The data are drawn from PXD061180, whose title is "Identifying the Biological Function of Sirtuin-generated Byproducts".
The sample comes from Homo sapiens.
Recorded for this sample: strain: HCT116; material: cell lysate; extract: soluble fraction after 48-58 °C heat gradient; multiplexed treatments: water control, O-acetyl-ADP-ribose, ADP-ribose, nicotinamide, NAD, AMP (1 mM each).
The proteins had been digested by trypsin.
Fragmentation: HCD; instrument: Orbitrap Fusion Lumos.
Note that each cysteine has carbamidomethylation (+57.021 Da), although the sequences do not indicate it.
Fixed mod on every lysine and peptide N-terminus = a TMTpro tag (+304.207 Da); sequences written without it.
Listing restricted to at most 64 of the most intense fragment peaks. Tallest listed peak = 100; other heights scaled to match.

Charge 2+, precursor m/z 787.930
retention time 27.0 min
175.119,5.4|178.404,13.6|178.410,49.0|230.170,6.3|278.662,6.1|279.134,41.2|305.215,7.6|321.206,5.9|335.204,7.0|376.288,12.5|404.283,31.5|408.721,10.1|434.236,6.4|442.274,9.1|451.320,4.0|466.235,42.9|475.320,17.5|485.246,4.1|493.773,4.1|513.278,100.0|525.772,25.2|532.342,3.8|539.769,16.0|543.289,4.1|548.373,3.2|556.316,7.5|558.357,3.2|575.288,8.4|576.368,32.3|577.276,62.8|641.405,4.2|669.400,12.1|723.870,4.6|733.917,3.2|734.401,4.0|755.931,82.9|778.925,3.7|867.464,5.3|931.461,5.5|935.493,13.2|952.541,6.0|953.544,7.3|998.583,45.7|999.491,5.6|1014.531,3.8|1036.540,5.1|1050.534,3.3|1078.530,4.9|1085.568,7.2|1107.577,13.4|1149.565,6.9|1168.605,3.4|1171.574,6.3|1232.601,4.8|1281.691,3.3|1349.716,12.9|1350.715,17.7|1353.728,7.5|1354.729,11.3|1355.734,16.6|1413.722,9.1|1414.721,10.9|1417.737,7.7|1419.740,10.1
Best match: VATPLPDPM[Oxidation]ASR
Match probability: 0.90
Modified residues: oxidation on M9; Calculated mass: 1573.8459 Da; Bond coverage: 5 of 11; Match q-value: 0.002; Neutral mass: 1573.845 Da
Peak assignments: {"y1+": 175.119, "whole tag": 305.215, "a1+": 376.288, "b1+": 404.283, "b2+": 475.320, "y5-CH4SO+": 513.278, "a3+": 548.373, "b3-H2O+": 558.357, "b3+": 576.368, "y5+": 577.276, "p-CH4SO++": 755.931, "p-H2O++": 778.925, "y9-CH4SO+": 935.493, "b7+": 998.583, "y9+": 999.491, "y10-CH4SO+": 1036.540, "y11-CH4SO+": 1107.577, "y11+": 1171.574}